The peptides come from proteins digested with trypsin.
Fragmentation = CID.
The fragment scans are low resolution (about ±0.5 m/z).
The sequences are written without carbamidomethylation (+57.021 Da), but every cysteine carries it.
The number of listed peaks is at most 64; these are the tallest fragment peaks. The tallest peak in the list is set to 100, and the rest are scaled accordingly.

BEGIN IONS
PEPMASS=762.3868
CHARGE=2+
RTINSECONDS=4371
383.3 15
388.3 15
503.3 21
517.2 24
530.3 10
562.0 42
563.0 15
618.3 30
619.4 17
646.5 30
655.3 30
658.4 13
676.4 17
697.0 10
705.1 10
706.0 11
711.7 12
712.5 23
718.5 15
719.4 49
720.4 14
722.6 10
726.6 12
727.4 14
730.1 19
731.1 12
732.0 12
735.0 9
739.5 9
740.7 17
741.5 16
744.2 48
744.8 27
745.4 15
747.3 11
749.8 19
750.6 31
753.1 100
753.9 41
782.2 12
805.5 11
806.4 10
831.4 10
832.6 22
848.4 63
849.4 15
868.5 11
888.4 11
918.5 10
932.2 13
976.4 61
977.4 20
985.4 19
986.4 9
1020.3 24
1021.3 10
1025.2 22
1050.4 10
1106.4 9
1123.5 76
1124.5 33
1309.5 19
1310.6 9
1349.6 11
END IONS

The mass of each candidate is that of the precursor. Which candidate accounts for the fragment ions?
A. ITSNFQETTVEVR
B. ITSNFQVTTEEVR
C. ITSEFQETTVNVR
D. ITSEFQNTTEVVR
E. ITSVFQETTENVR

It's E: ITSVFQETTENVR. Matched fragment ions of the b and y series: 5 for A, 5 for B, 5 for C, 4 for D and 14 for E.

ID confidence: almost certain, 99%
Fragment matches:
m/z 388.3: y3
m/z 517.2: y4
m/z 618.3: y5
m/z 719.4: y6
m/z 848.4: y7
m/z 976.4: y8
m/z 1123.5: y9
m/z 1309.5: y11
m/z 655.3: y11++
m/z 706.0: y12++
m/z 676.4: b6
m/z 805.5: b7
m/z 1349.6: b12
m/z 831.4: y7-NH3
m/z 530.3: b5-H2O
m/z 658.4: b6-H2O
m/z 888.4: b8-H2O
m/z 753.1: parent-H2O++
m/z 720.4: y6 13C
m/z 849.4: y7 13C
m/z 977.4: y8 13C
m/z 1124.5: y9 13C
m/z 1310.6: y11 13C